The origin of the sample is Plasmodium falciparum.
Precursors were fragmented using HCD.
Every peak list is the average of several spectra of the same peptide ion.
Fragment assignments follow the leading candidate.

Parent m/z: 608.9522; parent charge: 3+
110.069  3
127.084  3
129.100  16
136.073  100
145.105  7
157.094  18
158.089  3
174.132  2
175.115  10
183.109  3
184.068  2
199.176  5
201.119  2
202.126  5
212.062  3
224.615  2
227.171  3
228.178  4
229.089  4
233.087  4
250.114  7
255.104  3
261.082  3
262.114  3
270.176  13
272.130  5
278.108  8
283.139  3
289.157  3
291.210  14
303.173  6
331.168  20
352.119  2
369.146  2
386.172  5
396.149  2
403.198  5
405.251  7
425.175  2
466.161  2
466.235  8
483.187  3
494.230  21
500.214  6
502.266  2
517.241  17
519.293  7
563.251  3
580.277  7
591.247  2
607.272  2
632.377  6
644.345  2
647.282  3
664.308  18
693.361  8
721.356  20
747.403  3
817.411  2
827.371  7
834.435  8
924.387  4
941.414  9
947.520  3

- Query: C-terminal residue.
  Arginine, symbol R.

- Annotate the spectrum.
  y1 (175.115) | y2 (289.157) | y3 (403.198) | y4 (517.241) | y5 (664.308) | y6 (827.371) | y7 (941.414) | b1 (202.126) | b2 (331.168) | b3 (494.230) | b5 (721.356) | y1-17 (158.089) | y2-17 (272.130) | y3-17 (386.172) | y4-17 (500.214) | y5-17 (647.282) | y7-17 (924.387) | b4-17 (591.247) | a1 (174.132) | a2 (303.173) | a3 (466.235) | a5 (693.361) | internal NN (229.089) | internal YN-28 (250.114) | internal FN (262.114) | internal YN (278.108) | internal NYF (425.175) | immonium Y (136.073) | whole tag (145.105)

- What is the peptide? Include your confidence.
  1. (itraq4)-GEYNLYNYFNNNR: 99%

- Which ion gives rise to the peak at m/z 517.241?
  For m/z 517.241, the assignment is y4: the last 4 residues (NNNR), charge 1+.

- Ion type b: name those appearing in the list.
  b1, b2, b3 and b5.

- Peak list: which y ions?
  y1, y2, y3, y4, y5, y6 and y7.